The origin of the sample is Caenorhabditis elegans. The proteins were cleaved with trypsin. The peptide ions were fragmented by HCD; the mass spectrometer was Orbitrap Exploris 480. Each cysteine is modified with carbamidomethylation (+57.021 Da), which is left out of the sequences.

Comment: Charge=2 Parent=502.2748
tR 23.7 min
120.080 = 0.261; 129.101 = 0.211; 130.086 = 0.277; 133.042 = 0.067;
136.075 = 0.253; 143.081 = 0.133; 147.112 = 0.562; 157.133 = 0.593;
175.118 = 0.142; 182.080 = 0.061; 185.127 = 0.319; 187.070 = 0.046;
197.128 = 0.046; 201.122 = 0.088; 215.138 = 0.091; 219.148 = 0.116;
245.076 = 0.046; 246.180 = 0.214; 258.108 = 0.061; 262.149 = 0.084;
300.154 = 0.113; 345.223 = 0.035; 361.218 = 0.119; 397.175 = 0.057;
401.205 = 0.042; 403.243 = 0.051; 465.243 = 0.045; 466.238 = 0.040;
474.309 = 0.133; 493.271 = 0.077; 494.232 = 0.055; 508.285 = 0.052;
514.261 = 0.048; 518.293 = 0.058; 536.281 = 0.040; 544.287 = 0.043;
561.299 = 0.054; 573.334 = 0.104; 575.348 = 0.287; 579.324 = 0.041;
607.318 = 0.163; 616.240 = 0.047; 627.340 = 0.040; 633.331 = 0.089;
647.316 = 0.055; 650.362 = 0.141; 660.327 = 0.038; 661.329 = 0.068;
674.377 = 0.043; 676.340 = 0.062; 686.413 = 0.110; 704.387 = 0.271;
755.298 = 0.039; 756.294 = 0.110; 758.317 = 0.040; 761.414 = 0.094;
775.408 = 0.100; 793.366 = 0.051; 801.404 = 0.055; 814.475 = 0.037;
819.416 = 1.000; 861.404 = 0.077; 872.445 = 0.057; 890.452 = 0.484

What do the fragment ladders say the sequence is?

Taking the precursor at m/z 502.2748 with its charge of 2+, we get a neutral mass of 1002.535 Da.

y series, reading in from the C-terminus, initial value water plus a proton (19.018):
y1 175.118: +156.100 = R
y2 262.149: +87.031 = S
y3 361.218: +99.069 = V
y5 575.348: +214.130 = tentatively L/I + T, order unknown
y6 704.387: +129.039 = E
y7 819.416: +115.029 = D
y8 890.452: +71.036 = A
End of the y ladder to MH+: 113.09 = L/I

b series, read from the N-terminus, beginning at a proton (1.007):
b2 185.127: +184.120 = tentatively A + L/I, order unknown
b3 300.154: +115.027 = D

Partial sequence: LADE[214.130 Da]VSR. Mass does not tell L from I, so L stands for either.

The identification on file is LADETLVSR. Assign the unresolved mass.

214.130: TL, 214.132 by calculation
Peptide mass: 1002.535 Da (calculated).

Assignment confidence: high
Explained peaks:
819.416 y7
157.133 a2
890.452 y8
185.127 b2
575.348 y5
704.387 y6
175.118 y1
361.218 y3
300.154 b3
215.138 internal TL
262.149 y2
493.271 parent-H2O++
872.445 y8-H2O
801.404 y7-H2O
197.128 internal TL-H2O
245.076 internal DE
187.070 internal AD
401.205 y7-H2O++